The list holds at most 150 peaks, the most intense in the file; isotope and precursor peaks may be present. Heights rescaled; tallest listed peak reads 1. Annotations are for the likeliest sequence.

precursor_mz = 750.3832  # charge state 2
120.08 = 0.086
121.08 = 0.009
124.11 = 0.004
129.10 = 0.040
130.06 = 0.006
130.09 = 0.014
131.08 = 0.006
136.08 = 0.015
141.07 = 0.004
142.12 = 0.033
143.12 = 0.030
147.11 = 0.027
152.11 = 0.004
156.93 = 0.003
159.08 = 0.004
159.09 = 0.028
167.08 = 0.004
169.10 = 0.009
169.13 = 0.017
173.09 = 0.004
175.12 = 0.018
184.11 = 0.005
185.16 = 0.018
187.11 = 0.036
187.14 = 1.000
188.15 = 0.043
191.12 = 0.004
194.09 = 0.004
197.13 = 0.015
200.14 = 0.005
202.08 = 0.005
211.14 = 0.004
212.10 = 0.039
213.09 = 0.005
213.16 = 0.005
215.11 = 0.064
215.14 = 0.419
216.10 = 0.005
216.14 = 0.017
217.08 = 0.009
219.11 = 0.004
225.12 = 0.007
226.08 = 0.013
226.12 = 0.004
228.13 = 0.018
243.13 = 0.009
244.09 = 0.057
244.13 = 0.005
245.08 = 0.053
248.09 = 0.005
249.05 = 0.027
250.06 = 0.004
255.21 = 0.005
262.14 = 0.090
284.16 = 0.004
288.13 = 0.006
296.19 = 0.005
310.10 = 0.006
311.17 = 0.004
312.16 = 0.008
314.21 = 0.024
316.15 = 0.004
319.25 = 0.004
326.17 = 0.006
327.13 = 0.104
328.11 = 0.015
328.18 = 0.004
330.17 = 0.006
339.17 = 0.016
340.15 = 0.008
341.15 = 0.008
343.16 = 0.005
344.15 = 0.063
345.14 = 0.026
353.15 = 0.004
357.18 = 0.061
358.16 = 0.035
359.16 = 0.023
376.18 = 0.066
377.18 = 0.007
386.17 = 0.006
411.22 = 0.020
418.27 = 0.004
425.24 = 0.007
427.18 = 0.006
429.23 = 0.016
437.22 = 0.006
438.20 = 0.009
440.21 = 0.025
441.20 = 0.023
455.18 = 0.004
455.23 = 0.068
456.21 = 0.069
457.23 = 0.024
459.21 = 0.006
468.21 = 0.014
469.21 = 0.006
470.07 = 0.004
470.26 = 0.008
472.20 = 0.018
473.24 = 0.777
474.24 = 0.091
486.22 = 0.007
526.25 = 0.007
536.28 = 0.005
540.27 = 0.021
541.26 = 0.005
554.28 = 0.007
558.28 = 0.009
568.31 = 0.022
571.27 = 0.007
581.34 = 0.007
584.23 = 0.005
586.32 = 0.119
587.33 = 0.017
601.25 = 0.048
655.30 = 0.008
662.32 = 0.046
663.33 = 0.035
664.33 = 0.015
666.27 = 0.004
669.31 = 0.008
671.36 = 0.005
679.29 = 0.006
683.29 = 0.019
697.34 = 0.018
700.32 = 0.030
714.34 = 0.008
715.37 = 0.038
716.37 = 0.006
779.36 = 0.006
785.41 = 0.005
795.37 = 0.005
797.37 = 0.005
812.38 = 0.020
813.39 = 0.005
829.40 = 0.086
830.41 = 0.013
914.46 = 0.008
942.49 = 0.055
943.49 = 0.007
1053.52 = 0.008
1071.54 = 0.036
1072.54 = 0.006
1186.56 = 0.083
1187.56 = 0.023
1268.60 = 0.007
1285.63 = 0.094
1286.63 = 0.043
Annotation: y1-18 = 129.10, y1-17 = 130.09, y1 = 147.11, int(PN-28) = 184.11, int(IV-28) = 185.16, a2 = 187.14, a2 13C = 188.15, b2-18 = 197.13, int(LN-28) = 200.14, int(LP) = 211.14, int(PN) = 212.10, int(IV) = 213.16, b2 = 215.14, int(NE-28) = 216.10, b2 13C = 216.14, int(DE-28) = 217.08, int(EL-18) = 225.12, int(NE-18) = 226.08, int(LN) = 228.13, int(EL) = 243.13, int(NE) = 244.09, y2-18 = 244.13, int(DE) = 245.08, y2 = 262.14, b3-18 = 296.19, b3 = 314.21, int(PND) = 327.13, int(ELN-18) = 339.17, int(DEL-18) = 340.15, int(VDE) = 344.15, int(ELN) = 357.18, int(DEL) = 358.16, y3-17 = 359.16, y3 = 376.18, y3 13C = 377.18, b4-18 = 411.22, b4 = 429.23, int(LPND) = 440.21, y4-18 = 455.23, y4-17 = 456.21, int(LNEL) = 470.26, int(DELN) = 472.20, y4 = 473.24, y4 13C = 474.24, int(ELNE) = 486.22, b5-18 = 540.27, b5 = 558.28, y5-18 = 568.31, y5 = 586.32, y5 13C = 587.33, b6 = 671.36, y6 = 715.37, y6 13C = 716.37, b7 = 785.41, y7-17 = 812.38, y7 = 829.40, y7 13C = 830.41, y8 = 942.49, y8 13C = 943.49, y9-18 = 1053.52, y9 = 1071.54, y9 13C = 1072.54, y10 = 1186.56, y10 13C = 1187.56, y11-17 = 1268.60, y11 = 1285.63, y11 13C = 1286.63
First choice: TIVDELNELPNDK
Reliability: 0.99
Elemental formula: C64H106N16O25; Calculated mass: 1498.7515 Da; Share of listed intensity explained: 81%; Cleavages seen: 11 of 12; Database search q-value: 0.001; Protein: EMP1 trafficking protein-7 (PTP7, O97336); Order taken from the database: T1-I2

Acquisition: In terms of species, the sample is from Plasmodium falciparum 3D7. Trophozoite-infected RBCs lysed in 1% Triton X-100; GFP-Trap pull-down; on-bead elution with formic acid/trifluoroethanol, TCEP reduction, trypsin digestion; ESI LC-MS/MS on Q Exactive HF. Experimental condition: material: infected red blood cells, mid-trophozoite stage; genotype: PTP7-GFP endogenous tag; treatment: GFP-Trap pull-down of PTP7-GFP; time: mid-trophozoite stage; medium: RPMI 1640 with human serum and AlbuMAX II, human red blood cells; extract: co-immunoprecipitation eluate (GFP-Trap). The enzyme used for digestion was trypsin. What were the spectra measured on? Q Exactive HF.